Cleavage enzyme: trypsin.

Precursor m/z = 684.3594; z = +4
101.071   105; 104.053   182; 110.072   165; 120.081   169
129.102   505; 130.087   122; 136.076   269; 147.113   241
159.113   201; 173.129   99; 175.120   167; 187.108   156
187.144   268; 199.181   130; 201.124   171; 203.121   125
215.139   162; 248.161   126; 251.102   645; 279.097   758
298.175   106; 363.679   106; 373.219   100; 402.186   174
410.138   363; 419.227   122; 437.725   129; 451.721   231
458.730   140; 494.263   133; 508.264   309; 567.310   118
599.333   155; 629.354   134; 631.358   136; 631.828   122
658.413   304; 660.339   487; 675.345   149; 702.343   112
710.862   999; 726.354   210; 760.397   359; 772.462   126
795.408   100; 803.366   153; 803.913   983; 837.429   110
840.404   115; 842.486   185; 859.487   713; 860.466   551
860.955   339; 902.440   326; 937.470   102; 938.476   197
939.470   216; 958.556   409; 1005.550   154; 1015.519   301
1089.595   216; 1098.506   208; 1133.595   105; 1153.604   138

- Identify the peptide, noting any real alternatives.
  {"FKHSSTDVLLSVTGEQYGRPISGQK": "confident"}

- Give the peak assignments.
  101.071 -> imm. Q; 110.072 -> imm. H; 120.081 -> imm. F; 129.102 -> y1-H2O; 130.087 -> y1-NH3; 136.076 -> imm. Y; 147.113 -> y1; 159.113 -> SV-CO internal; 173.129 -> LS-CO internal; 187.108 -> SV internal; 201.124 -> LS internal; 298.175 -> PIS internal; 402.186 -> b7²⁺; 419.227 -> y4; 451.721 -> b8²⁺; 508.264 -> b9²⁺; 567.310 -> y10²⁺; 629.354 -> y6; 631.828 -> y11²⁺; 660.339 -> y12²⁺; 702.343 -> y13-NH3²⁺; 710.862 -> y13²⁺; 760.397 -> y14²⁺; 795.408 -> y15-NH3²⁺; 803.366 -> b7; 803.913 -> y15²⁺; 842.486 -> y8; 860.466 -> y16²⁺; 902.440 -> b8; 1005.550 -> y9; 1015.519 -> b9; 1133.595 -> y10

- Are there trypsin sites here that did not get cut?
  1 left uncut: after K2.

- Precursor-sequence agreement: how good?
  With a calculated m/z of 684.3594, the error comes to 0.0 ppm.

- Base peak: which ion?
  That's y13²⁺ at m/z 710.862, in other words the last 13 residues (TGEQYGRPISGQK), charge 2+.